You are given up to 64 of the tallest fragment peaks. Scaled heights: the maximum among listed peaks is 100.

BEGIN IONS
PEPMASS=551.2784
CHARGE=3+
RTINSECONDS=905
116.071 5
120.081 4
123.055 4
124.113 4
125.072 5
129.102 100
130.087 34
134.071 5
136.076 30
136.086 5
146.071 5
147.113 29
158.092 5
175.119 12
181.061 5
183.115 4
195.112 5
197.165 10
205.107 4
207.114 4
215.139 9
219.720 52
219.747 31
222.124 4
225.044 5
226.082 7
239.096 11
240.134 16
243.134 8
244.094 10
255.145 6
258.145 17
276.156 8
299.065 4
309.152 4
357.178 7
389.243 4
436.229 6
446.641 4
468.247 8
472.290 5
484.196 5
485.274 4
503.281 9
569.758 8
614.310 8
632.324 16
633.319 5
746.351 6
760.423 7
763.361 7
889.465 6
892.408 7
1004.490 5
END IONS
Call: KLENYDEKENLEK
Match confidence: 99%
Mods: none | Elemental formula: C71H114N18O27 | Calculated monoisotopic mass: 1650.8101 Da | Cleavages seen: 9 of 12 | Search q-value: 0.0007 | Protein: Ubiquitin-like protein, putative (PF3D7_0922100, Q8I2T2) | Location: 385-397 | Organism: Plasmodium falciparum | Residues whose order the peaks leave open: K1-N4
Ion assignments: 129.102 (y1-H2O), 130.087 (y1-NH3), 136.076 (Y immonium), 147.113 (y1), 258.145 (y2-H2O), 276.156 (y2), 357.178 (internal-LEN), 389.243 (y3), 436.229 (y7-H2O++), 468.247 (b4-NH3), 485.274 (b4), 503.281 (y4), 614.310 (y5-H2O), 632.324 (y5), 760.423 (y6), 763.361 (b6), 889.465 (y7), 892.408 (b7), 1004.490 (y8)

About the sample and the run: Material from Plasmodium falciparum 3D7 was analysed. The sample: material: asexual blood-stage parasites (saponin-isolated); genotype: PfCullin-2-cDDHA knock-in (HA-tagged); treatment: bait PfCullin-2-HA; extract: anti-HA immunoprecipitate. Proteins were subjected to digestion with trypsin. Spectra from Q Exactive HF, fragmentation method HCD.